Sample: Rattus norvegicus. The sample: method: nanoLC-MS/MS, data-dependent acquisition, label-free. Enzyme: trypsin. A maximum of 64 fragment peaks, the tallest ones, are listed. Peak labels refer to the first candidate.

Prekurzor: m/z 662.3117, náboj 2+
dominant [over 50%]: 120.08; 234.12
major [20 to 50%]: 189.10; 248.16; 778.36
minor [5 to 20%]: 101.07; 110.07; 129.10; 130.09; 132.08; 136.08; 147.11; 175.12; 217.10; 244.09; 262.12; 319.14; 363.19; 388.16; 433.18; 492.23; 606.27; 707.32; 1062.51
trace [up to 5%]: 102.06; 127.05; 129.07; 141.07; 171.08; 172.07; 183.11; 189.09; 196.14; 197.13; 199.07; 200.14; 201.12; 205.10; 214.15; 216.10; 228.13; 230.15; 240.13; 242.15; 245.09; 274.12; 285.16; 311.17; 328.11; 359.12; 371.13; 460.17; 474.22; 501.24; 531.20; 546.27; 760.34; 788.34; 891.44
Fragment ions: 147.11 [y1 +K], 248.16 [y2 +T], 363.19 [y3 +D], 492.23 [y4 +E], 606.27 [y5 +N], 707.32 [y6 +T], 778.36 [y7 +A], 891.44 [y8 +I], 1062.51 [y10 +GN], 262.12 [b2 +[Carbamidomethyl]-GF], 319.14 [b3 +G], 433.18 [b4 +N], 546.27 [b5 +I], 129.10 [y1-H2O], 130.09 [y1-NH3], 230.15 [y2-H2O], 474.22 [y4-H2O], 760.34 [y7-H2O], 234.12 [a2], 172.07 [GN internal], 200.14 [NI-CO internal], 205.10 [FG internal], 216.10 [TN internal], 228.13 [NI internal], 244.09 [NE internal], 285.16 [GNI internal], 359.12 [NED internal], 460.17 [TNED internal], 102.06 [E immonium], 120.08 [F immonium]
Ranking: {"[Carbamidomethyl]-GFGNIATNEDTK": "70%"}
Observed mass: 1322.609 Da